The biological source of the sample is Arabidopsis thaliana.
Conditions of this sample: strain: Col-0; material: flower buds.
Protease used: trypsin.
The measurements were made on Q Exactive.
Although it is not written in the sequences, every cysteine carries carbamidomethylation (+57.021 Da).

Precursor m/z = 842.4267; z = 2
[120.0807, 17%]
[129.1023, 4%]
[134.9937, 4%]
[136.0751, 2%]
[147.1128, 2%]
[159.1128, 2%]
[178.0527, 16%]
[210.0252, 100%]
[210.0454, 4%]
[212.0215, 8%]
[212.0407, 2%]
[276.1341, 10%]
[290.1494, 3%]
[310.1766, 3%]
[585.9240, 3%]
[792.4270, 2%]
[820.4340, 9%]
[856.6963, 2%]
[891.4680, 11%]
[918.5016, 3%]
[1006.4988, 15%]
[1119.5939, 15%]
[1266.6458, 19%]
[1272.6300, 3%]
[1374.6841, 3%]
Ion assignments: 147.1128 y1+ +K; 310.1766 y2+ +Y; 820.4340 y7+; 891.4680 y8+ +A; 1006.4988 y9+ +D; 1119.5939 y10+ +I; 1266.6458 y11+ +F; 290.1494 b3+ +AAF; 1374.6841 b13+; 129.1023 y1-H2O+; 120.0807 F immonium; 136.0751 Y immonium
Match: AAFQFIDAGARPEYK (99%)
Formula: C78H114N20O22 | Calculated monoisotopic mass: 1682.8417 Da | Mass error: -1.7 ppm | Share of listed intensity explained: 39% | Bonds covered: 8 of 14 | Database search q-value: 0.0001 | Observed mass: 1682.839 Da | Stretches of unproven order: A1-F3, G9-E13